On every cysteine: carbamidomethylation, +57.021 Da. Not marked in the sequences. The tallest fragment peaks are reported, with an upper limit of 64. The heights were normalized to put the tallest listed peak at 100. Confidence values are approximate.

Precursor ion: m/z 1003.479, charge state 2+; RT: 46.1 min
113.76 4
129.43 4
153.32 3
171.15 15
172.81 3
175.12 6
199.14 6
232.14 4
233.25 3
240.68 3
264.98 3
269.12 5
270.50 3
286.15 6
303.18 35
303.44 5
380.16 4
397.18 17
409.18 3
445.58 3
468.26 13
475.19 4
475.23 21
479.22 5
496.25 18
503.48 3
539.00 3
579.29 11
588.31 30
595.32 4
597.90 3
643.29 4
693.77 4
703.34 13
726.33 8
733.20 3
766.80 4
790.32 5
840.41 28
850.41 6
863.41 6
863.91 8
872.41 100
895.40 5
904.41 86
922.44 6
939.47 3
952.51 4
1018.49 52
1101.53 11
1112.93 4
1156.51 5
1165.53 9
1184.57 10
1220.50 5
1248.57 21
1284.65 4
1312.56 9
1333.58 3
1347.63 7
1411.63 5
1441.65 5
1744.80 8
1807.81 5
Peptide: VVPGGGQVM(+15.99)M(+15.99)PAFDIGDAGR, probability 99%
Modifications: oxidation on M9 and oxidation on M10
Matched intensity: 70%
Cleavages seen: 12 of 19
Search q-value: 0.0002
Protein's organism: Mycobacterium tuberculosis
Peaks accounted for:
171.15  a2+
175.12  y1+
199.14  b2+
232.14  y2+
269.12  int. PGGG
286.15  y3-NH3+
303.18  y3+
397.18  int. PGGGQ
475.23  y5+
496.25  int. PGGGQV
588.31  y6+
595.32  b7+
703.34  y7+
850.41  y8+
872.41  y18-CH4SO++
895.40  y18-H2O++
904.41  y18++
1018.49  y10+
1101.53  y11-CH4SO+
1165.53  y11+
1248.57  y12-CH4SO+
1312.56  y12+
1347.63  y13-CH4SO+
1411.63  y13+
1807.81  y18+

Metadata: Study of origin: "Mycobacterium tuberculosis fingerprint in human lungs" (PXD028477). Species in the dataset: Homo sapiens and Mycobacterium tuberculosis H37Rv. The sample: material: exhaled breath condensate; extract: total protein, trypsin digest. The digestion used trypsin. Instrument = Q Exactive HF-X.